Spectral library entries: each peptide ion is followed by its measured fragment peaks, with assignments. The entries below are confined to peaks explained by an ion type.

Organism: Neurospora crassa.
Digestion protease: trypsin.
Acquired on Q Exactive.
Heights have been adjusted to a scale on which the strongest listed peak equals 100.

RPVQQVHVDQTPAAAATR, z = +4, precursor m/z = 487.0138
101.071;24.3 <immonium Q>
110.072;100.0 <immonium H>
112.087;12.0 <immonium R-NH3>
158.092;20.3 <y(1)-NH3>
175.119;69.5 <y(1)>
240.135;6.8 <int PAA>
259.141;12.9 <y(2)-NH3>
276.167;83.1 <y(2)>
329.188;20.5 <y(7)^2>
347.202;23.5 <y(3)>
418.243;28.0 <y(4)>
423.241;34.4 <b(7)^2>
489.279;54.0 <y(5)>
530.290;41.0 <b(9)^2>
560.316;32.3 <y(6)>
594.316;18.9 <b(10)^2>
635.834;16.8 <b(11)-H2O^2>
657.369;24.4 <y(7)>
708.420;29.8 <b(6)>
ID confidence: 99%

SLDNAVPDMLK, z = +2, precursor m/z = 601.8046
129.103;38.2 <y(1)-H2O>
130.087;9.0 <y(1)-NH3>
147.113;15.1 <y(1)>
173.129;100.0 <a(2)>
201.124;34.6 <b(2)>
260.197;10.6 <y(2)>
391.239;14.3 <y(3)>
702.387;11.2 <y(6)>
ID confidence: 99%

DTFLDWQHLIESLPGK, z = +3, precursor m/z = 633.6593
101.072;4.5 <immonium Q>
110.072;16.0 <immonium H>
120.081;100.0 <immonium F>
129.103;21.4 <y(1)-H2O>
130.087;10.4 <y(1)-NH3>
147.113;20.2 <y(1)>
155.082;6.8 <int PG>
159.092;15.8 <immonium W>
183.150;21.2 <int LP-CO>
186.124;5.1 <y(2)-H2O>
189.087;33.7 <a(2)>
199.072;11.7 <b(2)-H2O>
201.125;5.4 <int SL>
204.135;24.5 <y(2)>
211.145;7.5 <int LP>
217.082;15.1 <b(2)>
223.156;3.7 <int HL-CO>
233.165;14.6 <int FL-CO>
251.150;5.8 <int HL>
261.161;3.8 <int FL>
268.167;5.6 <int LPG>
274.119;5.4 <int DW-CO>
283.177;7.6 <y(3)-H2O>
301.188;79.7 <y(3)>
302.114;4.9 <int DW>
346.140;15.7 <b(3)-H2O>
376.187;5.1 <int FLD>
414.273;4.3 <y(4)>
497.289;3.7 <y(9)^2>
501.306;3.3 <y(5)>
567.231;6.3 <int DWQH>
630.344;4.1 <y(6)>
743.433;7.7 <y(7)>
856.518;5.8 <y(8)>
993.582;7.5 <y(9)>
ID confidence: 99%